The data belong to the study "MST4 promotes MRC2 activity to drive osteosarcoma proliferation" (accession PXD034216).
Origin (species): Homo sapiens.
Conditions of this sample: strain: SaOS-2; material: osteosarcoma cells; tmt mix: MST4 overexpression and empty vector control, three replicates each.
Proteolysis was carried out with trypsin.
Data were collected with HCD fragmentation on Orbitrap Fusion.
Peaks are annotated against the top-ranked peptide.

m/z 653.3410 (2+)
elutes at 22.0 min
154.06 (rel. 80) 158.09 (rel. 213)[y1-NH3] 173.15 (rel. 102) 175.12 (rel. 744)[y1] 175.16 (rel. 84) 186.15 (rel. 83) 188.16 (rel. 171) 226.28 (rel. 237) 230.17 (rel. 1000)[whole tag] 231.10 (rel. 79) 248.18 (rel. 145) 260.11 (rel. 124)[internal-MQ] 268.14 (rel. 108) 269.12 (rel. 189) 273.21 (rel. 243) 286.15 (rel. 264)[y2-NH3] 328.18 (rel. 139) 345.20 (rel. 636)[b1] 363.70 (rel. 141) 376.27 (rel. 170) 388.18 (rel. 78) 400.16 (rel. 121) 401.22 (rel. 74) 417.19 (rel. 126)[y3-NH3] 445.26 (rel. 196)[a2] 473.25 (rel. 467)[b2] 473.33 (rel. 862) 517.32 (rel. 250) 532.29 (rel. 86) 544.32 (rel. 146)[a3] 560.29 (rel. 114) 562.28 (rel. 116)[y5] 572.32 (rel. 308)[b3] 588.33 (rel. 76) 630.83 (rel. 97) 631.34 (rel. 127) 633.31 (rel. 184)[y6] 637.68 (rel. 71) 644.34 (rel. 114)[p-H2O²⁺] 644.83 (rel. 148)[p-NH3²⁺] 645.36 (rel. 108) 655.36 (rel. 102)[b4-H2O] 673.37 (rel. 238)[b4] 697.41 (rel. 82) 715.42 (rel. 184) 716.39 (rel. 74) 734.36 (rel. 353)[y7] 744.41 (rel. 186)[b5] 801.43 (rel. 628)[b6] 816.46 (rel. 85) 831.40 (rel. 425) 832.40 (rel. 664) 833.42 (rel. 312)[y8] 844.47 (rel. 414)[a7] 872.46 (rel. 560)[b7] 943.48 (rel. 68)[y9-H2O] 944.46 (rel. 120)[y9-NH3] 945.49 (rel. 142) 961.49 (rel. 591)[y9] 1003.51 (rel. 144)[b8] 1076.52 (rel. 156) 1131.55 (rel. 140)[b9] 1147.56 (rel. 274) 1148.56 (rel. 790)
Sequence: (tmt)-DQVTAGAMQR
ID confidence: secure
Other candidates: none found
Elemental formula: C50[13C]4H93N16[15N]O18S; Monoisotopic mass: 1304.6710 Da; Precursor error: -2.7 ppm; Share of listed intensity explained: 56%; Measured neutral mass: 1304.667 Da